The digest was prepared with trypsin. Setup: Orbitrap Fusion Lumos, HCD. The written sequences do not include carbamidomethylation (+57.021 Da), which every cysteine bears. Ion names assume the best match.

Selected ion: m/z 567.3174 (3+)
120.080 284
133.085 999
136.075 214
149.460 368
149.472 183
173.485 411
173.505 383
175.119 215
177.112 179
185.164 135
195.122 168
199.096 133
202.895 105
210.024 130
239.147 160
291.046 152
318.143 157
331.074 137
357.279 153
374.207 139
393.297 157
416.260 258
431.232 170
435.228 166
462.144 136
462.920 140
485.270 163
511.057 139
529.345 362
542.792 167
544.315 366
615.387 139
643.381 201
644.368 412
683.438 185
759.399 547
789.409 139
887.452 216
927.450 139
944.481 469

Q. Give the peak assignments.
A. y1 175.119; y3 416.260; y4 529.345; y5 644.368; y6 759.399; y7 887.452; y8 944.481; b3 318.143; b4 431.232; b5 544.315; b6 643.381; y7-18(2+) 435.228; y8-17 927.450; a6 615.387; internal-PYL 374.207; imm. Y 136.075

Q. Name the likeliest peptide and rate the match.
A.
#1 GPYLLVLGQDDIQLR, almost certain

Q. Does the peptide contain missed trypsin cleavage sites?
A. None.

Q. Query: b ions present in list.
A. b3, b4, b5 and b6.